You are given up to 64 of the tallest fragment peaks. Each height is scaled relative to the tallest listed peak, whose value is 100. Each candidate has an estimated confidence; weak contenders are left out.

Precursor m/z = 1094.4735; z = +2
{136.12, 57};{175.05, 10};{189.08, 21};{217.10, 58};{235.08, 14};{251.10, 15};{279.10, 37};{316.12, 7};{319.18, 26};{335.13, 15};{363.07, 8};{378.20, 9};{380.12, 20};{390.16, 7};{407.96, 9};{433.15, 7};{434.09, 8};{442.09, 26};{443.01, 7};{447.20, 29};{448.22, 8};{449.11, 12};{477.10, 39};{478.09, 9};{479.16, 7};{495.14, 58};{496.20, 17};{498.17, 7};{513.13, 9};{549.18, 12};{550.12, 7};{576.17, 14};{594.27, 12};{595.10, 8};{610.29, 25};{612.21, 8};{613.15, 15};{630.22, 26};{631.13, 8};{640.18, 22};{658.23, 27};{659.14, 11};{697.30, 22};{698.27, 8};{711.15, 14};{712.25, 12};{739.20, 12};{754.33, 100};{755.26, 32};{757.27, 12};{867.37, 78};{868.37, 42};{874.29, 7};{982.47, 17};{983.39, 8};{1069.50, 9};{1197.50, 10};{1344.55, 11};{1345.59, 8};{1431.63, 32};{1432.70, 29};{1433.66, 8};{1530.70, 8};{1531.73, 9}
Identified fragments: y1 175.05, y3 319.18, y4 447.20, y5 610.29, y6 697.30, y7 754.33, y8 867.37, y9 982.47, y10 1069.50, y11 1197.50, y12 1344.55, y13 1431.63, y14 1530.70, b2 217.10, b3 380.12, b4 495.14, b5 658.23, b6 757.27, b3-NH3 363.07, b4-H2O 477.10, b5-H2O 640.18, b6-H2O 739.20, a2 189.08, a5 630.22, imm Y 136.12, y4 M+1 448.22, b4-H2O M+1 478.09, b4 M+1 496.20, b5 M+1 659.14, y6 M+1 698.27, y7 M+1 755.26, y8 M+1 868.37, y9 M+1 983.39, y12 M+1 1345.59, y13 M+1 1432.70
Peptide candidates:
  SEYDYVSFQSDIGSYQSGR - high
Calculated monoisotopic mass: 2186.9393 Da
Mass error: -3.1 ppm
Intensity explained: 73%
Cleavages seen: 16 of 18
Protein: Secreted frizzled-related protein 1 (Sfrp1, Q8C4U3)
Protein's organism: Mus musculus
Measured neutral mass: 2186.932 Da
Specificity: one end was not made by the enzyme
Stretches of unproven order: S1-E2, S17-G18

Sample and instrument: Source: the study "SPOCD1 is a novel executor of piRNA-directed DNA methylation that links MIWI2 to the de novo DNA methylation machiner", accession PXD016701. The sample is from Mus musculus. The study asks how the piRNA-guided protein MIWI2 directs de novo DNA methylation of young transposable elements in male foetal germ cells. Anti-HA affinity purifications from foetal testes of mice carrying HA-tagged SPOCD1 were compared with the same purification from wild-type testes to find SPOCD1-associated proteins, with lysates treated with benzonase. Enzyme used for proteolysis: trypsin. Instrument = Orbitrap Fusion Lumos; fragmentation = HCD. MS2 resolution: low (0.5 m/z tolerance).